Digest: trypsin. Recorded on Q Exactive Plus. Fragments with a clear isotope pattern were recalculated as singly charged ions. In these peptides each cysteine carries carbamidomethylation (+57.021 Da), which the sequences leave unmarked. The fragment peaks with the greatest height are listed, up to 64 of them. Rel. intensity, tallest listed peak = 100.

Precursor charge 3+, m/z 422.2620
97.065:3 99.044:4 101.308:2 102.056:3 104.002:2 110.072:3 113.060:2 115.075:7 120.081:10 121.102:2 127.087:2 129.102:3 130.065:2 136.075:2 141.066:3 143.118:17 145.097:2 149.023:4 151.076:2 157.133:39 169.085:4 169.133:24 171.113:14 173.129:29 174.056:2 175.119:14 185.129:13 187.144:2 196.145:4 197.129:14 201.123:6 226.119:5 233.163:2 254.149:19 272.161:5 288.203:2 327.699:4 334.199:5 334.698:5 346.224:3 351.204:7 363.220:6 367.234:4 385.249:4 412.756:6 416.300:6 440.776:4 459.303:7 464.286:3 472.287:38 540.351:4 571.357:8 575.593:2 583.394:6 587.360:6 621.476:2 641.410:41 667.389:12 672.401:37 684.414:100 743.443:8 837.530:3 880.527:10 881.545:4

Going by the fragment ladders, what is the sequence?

Precursor neutral mass is 1263.764 Da (m/z 422.2620, charge state 3+).

The y ions, taken from the C-terminus, build up from water plus a proton (19.018):
y1 175.119: +156.101 = R
y2 346.224: +171.105 = K(+43.01)
y3 459.303: +113.079 = L/I
y4 587.360: +128.057 = Q
y5 684.414: +97.054 = P
y7 880.527: +196.113 = perhaps P + V (order unknown)
Last y ion to whole peptide (MH+): 384.24 = an unread stretch

For the b series, read from the N-terminus and start from a proton (1.007):
b2 185.129: +184.122 = perhaps A + L/I (order unknown)
b3 272.161: +87.032 = S
b4 385.249: +113.088 = L/I

Reading, N- to C-terminus: [184.122]SL[196.113]PQLK(carb)R (unresolved stretches are given as masses). L = Leu or Ile.

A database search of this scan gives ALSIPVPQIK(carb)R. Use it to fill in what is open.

- AL: calculated 184.121, observed 184.122
- PV: calculated 196.121, observed 196.113
Calculated mass 1263.766 Da; observed 1263.764 Da.

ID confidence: fairly high
Assignments:
175.119 → y1
346.224 → y2
459.303 → y3
587.360 → y4
684.414 → y5
880.527 → y7
440.776 → y7²⁺
185.129 → b2
272.161 → b3
385.249 → b4
667.389 → y5-NH3
334.199 → y5-NH3²⁺
254.149 → b3-H2O
367.234 → b4-H2O
464.286 → b5-H2O
157.133 → a2